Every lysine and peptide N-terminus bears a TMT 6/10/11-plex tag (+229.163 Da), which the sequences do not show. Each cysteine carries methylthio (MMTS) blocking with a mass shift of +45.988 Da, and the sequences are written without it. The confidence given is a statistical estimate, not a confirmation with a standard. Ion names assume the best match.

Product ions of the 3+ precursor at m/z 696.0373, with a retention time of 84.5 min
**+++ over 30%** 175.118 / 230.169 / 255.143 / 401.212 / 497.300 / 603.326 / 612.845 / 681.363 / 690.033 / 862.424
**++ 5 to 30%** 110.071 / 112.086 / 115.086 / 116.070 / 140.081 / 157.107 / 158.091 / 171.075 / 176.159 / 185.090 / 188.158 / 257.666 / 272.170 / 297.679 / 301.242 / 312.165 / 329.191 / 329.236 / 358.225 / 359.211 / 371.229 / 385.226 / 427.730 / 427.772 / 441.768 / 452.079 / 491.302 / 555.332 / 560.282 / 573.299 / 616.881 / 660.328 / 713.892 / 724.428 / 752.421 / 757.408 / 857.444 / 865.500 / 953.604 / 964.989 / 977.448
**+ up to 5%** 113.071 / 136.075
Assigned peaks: y1 +R at 175.118 | y2 +P at 272.170 | y5 +AET at 573.299 | y6 +S at 660.328 | y8 +TT at 862.424 | y9 +D at 977.448 | b1 +Q at 358.225 | b2++ +R at 257.666 | b5++ +PAS at 385.226 | b6++ +L at 441.768 | b7++ +V at 491.302 | b8++ +Q at 555.332 | b9++ +D at 612.845 | b11++ +TT at 713.892 | b12++ +S at 757.408 | b14++ +AE at 857.444 | y1-H2O at 157.107 | y1-NH3 at 158.091 | y2-NH3 at 255.143 | b2-NH3 at 497.300 | b3-NH3++ at 297.679 | b5-NH3 at 752.421 | b6-NH3 at 865.500 | prec-H2O+++ at 690.033 | internal-ASLV at 371.229 | imm(R-NH3) at 112.086 | intact tag at 230.169
Best hit: QRPASLVQDTTSAETPR, probability 0.99
Chemical formula: C84[13C]4H149N26[15N]O31; Matched intensity: 62%; Bonds covered: 12 of 16; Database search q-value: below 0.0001; From protein: Heme oxygenase 1 (Hmox1, P06762); Observed mass: 2085.090 Da

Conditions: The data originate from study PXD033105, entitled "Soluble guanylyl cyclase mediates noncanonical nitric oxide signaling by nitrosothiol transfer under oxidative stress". The study covers Mus musculus and Rattus norvegicus. Proteolysis: trypsin. Instrument used: Q Exactive HF.